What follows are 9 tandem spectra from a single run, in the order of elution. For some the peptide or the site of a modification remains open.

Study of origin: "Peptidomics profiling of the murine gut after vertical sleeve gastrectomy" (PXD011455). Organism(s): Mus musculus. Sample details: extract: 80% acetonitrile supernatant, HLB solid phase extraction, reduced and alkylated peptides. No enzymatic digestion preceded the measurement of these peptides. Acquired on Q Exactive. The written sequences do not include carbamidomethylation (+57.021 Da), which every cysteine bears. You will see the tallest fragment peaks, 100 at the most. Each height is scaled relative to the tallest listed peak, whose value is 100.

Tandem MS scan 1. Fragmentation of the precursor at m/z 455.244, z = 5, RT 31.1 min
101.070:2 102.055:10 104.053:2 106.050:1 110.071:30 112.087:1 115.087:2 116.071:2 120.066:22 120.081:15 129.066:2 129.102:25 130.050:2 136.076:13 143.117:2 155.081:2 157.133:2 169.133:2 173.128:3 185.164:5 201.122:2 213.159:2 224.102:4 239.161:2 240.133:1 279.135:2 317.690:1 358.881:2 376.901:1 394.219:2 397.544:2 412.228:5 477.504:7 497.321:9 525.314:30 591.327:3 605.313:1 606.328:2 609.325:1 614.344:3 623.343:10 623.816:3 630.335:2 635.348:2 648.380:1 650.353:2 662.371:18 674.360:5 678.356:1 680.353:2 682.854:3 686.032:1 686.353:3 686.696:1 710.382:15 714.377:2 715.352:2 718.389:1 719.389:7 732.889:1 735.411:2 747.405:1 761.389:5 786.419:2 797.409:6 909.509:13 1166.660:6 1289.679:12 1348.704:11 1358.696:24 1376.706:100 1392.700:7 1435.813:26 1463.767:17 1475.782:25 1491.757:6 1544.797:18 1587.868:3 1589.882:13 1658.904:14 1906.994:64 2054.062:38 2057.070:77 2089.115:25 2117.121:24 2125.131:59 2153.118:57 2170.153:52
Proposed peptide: RAPSIHGGSGGRGVSVSSTRFVT (confidence 0.99)
Molecular formula: C95H158N34O31
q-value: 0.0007
Protein's organism: Mus musculus
Interpreted peaks: 1376.706 [b_15], 1906.994 [b_20], 2125.131 [a_22], 2153.118 [b_22], 2054.062 [b_21], 525.314 [b_5], 110.071 [immonium H], 1475.782 [b_16], 1358.696 [b_15-H2O], 120.066 [y_1], 1544.797 [b_17-H2O], 662.371 [b_6], 710.382 [y_6], 120.081 [immonium F], 1289.679 [b_14], 623.343 [y_5], 102.055 [y_1-H2O], 497.321 [a_5], 719.389 [b_7], 1392.700 [y_14-NH3], 797.409 [y_7], 412.228 [b_4], 606.328 [y_5-NH3], 201.122 [y_2-H2O], 680.353 [b_15-NH3++], 397.544 [b_13+++], 394.219 [b_4-H2O], 718.389 [b_22+++], 112.087 [immonium R-NH3]

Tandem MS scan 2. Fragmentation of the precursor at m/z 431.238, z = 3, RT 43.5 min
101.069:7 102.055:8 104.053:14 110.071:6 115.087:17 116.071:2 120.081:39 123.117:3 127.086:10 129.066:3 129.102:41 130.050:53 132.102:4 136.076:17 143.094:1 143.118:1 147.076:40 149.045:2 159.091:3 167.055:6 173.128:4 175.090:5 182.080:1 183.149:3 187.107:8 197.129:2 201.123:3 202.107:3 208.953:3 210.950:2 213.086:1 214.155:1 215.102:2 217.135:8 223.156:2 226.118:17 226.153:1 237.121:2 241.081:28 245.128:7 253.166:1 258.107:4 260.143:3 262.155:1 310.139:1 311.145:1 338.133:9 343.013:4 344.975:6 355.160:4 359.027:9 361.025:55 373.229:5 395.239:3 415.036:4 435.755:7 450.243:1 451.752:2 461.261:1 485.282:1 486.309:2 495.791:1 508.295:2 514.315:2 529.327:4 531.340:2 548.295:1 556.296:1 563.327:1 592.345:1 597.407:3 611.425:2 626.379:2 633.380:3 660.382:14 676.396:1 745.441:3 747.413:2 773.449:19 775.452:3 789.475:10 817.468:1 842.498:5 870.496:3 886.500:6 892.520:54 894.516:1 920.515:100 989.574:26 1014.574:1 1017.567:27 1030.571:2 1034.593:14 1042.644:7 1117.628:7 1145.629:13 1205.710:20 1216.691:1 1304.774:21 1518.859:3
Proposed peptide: MKIRPFFPQQ (confidence 0.98)
Molecular formula: C61H94N16O13S
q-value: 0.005
Protein's organism: Mus musculus
Interpreted peaks: 920.515 [b_7], 892.520 [a_7], 130.050 [y_1-NH3], 147.076 [y_1], 120.081 [immonium F], 1017.567 [b_8], 989.574 [a_8], 773.449 [b_6], 104.053 [immonium M], 1145.629 [b_9], 1117.628 [a_9], 373.229 [b_3], 258.107 [y_2-NH3], 529.327 [b_4], 355.160 [y_3-NH3], 260.143 [b_2], 129.066 [y_1-H2O], 451.752 [b_7-H2O++], 626.379 [b_5], 514.315 [internal IRPF], 548.295 [internal RPFF]

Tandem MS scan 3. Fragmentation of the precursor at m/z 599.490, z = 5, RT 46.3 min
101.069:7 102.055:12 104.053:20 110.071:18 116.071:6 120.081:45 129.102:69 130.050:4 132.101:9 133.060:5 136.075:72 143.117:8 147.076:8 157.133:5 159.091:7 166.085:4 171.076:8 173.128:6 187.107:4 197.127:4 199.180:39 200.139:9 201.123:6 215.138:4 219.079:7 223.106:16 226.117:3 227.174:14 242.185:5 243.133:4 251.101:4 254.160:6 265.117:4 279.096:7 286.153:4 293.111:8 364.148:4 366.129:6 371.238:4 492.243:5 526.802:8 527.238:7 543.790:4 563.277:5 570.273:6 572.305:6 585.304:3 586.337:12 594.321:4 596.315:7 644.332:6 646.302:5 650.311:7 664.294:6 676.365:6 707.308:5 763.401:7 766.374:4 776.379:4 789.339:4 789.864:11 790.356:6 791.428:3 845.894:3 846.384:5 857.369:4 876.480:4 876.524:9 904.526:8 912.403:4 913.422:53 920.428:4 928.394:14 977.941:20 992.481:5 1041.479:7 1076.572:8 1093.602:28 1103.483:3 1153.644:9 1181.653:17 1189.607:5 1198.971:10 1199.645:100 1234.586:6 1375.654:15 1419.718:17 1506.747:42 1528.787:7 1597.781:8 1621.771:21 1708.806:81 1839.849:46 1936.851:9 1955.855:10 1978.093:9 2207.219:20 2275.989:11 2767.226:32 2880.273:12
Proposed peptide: none found

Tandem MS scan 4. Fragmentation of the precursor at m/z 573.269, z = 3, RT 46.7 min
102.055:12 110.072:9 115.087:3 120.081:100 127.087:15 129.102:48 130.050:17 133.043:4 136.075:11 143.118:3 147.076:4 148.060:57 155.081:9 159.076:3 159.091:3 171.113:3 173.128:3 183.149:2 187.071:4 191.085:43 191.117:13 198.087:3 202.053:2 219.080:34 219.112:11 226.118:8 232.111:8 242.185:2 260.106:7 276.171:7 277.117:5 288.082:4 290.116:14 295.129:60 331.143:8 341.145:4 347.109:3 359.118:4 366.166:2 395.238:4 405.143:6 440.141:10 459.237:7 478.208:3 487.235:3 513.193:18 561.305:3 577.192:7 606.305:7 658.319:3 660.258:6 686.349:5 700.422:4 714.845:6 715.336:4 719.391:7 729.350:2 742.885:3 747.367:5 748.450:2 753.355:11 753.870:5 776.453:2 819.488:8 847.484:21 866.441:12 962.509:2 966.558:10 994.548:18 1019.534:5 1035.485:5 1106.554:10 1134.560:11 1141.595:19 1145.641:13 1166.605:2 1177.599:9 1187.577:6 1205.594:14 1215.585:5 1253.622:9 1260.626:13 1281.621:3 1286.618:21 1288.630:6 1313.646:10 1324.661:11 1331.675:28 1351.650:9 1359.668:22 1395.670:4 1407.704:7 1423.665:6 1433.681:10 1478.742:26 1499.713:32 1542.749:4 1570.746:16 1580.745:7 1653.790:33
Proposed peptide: M[+15.9949]AADGDFKIKCVAFE (confidence 0.99)
Molecular formula: C75H116N18O24S2
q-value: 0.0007
Protein's organism: Mus musculus
Interpreted peaks: 120.081 [immonium F], 295.129 [y_2], 148.060 [y_1], 191.085 [a_2], 219.080 [b_2], 1499.713 [y_13], 1359.668 [b_13-CH4SO], 1141.595 [y_9], 994.548 [y_8], 513.193 [b_6-CH4SO], 130.050 [y_1-H2O], 1570.746 [b_14], 290.116 [b_3], 191.117 [internal AF-CO], 866.441 [y_7], 102.055 [immonium E], 753.355 [y_6], 219.112 [internal AF], 1313.646 [y_11], 155.081 [b_2-CH4SO], 226.118 [b_3-CH4SO], 232.111 [internal CV-CO], 331.143 [internal CVA], 577.192 [b_6], 459.237 [internal KCVA], 260.106 [internal CV], 276.171 [internal FK], 714.845 [y_12++], 1288.630 [b_12-CH4SO], 1423.665 [b_13], 660.258 [b_7-CH4SO], 405.143 [b_4], 277.117 [y_2-H2O], 288.082 [internal DGD], 133.043 [immonium C(cam)], 359.118 [internal ADGD], 187.071 [internal AD], 1395.670 [a_13], 1542.749 [a_14], 341.145 [b_4-CH4SO], 478.208 [internal CVAF], 171.113 [internal VA], 159.076 [internal AD-CO], 143.118 [internal VA-CO], 242.185 [internal KI], 366.166 [y_3]

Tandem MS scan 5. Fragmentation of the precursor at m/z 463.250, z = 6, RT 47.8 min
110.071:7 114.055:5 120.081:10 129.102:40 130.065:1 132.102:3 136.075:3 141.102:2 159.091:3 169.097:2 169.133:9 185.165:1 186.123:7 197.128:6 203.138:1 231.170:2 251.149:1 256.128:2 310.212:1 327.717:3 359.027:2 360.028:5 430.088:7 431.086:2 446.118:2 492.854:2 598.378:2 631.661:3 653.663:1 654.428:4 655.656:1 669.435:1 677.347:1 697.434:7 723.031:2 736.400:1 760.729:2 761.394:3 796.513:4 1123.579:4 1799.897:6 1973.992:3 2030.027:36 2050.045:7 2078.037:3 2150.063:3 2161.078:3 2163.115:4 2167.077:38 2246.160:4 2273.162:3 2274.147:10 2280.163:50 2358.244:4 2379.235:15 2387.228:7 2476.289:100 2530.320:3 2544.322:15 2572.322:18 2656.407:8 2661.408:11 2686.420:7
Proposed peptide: [+42.0106]-AGKPVLHHFNARGRMECIRWLLA (confidence 0.90)
Molecular formula: C124H196N40O29S2
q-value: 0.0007
Interpreted peaks: 2476.289 [y_20], 2280.163 [y_18], 2167.077 [y_17], 2030.027 [y_16], 2572.322 [b_21], 2379.235 [y_19], 2544.322 [a_21], 2661.408 [y_22], 120.081 [immonium F], 169.133 [internal PV-CO], 110.071 [immonium H], 186.123 [internal GK], 197.128 [internal PV], 114.055 [b_1], 2273.162 [b_19], 2150.063 [y_17-NH3], 631.661 [y_15+++], 159.091 [immonium W], 723.031 [y_17+++], 760.729 [y_18+++], 251.149 [internal LH], 677.347 [y_16+++], 310.212 [internal PVL], 203.138 [y_2]

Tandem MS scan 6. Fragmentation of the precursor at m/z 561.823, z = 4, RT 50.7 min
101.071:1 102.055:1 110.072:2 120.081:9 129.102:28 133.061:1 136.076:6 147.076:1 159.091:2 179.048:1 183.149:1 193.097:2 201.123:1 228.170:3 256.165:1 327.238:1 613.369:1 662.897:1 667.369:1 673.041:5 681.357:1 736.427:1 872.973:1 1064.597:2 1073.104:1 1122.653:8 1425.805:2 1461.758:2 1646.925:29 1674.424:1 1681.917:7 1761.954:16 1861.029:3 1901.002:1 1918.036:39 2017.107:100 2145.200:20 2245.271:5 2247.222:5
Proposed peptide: VKVVGLYFFMLQVSPRLTF (confidence 0.80)
Interpreted peaks: 2017.107 [y_17], 1918.036 [y_16], 2145.200 [y_18], 1761.954 [y_14], 120.081 [immonium F], 136.076 [immonium Y], 228.170 [b_2], 1064.597 [y_18-NH3++], 1425.805 [b_12], 1901.002 [y_16-NH3], 256.165 [internal VVG], 327.238 [b_3], 1073.104 [y_18++], 101.071 [immonium Q]

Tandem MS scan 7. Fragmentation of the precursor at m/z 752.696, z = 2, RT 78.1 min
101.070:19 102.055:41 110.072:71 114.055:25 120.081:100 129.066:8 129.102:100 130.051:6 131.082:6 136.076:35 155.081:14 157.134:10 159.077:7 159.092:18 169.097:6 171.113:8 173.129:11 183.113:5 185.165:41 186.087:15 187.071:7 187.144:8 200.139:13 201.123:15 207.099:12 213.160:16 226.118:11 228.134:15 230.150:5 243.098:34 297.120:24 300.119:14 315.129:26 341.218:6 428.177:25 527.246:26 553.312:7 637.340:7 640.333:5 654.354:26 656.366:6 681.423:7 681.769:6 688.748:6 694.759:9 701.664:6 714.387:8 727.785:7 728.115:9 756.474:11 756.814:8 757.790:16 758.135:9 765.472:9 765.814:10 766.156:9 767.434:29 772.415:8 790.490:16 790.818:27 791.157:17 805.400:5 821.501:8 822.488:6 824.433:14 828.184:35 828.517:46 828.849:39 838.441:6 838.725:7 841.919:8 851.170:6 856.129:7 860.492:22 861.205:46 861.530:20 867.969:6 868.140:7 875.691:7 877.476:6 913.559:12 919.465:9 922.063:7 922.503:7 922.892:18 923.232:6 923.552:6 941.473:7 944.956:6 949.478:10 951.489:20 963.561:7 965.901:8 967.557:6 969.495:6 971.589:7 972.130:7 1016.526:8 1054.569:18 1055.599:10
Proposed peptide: no reliable match

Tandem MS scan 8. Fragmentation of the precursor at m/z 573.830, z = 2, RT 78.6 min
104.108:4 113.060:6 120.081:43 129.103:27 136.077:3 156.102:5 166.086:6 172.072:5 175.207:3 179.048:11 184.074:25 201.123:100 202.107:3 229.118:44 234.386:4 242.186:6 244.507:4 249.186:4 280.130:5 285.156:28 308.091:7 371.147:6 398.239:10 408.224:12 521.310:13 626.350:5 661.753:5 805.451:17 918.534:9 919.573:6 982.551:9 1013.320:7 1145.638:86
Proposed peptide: DIIGNILKNF (confidence 0.98)
Molecular formula: C53H87N13O15
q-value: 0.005
Protein's organism: Mus musculus
Interpreted peaks: 201.123 [a_2], 229.118 [b_2], 120.081 [immonium F], 285.156 [internal IGN], 805.451 [y_7], 521.310 [y_4], 408.224 [y_3], 398.239 [internal IIGN], 918.534 [y_8], 166.086 [y_1], 242.186 [internal LK], 280.130 [y_2], 626.350 [b_6], 172.072 [internal GN]

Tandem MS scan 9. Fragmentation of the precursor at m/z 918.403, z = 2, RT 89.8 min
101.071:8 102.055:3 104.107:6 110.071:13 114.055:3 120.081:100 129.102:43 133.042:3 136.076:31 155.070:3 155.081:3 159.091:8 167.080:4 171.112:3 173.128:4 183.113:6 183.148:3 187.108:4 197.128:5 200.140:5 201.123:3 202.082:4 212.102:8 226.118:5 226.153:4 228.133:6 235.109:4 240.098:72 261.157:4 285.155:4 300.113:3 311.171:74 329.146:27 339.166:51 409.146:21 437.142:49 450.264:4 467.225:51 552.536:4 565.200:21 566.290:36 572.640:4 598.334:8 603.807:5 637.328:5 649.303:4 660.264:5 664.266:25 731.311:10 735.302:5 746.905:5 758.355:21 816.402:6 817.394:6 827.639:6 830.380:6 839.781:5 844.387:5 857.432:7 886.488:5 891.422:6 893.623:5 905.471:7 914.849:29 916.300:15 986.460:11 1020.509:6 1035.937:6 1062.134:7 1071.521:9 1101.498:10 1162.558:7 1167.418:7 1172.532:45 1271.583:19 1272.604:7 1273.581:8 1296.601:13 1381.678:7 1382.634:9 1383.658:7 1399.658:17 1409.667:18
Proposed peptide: no peptide assigned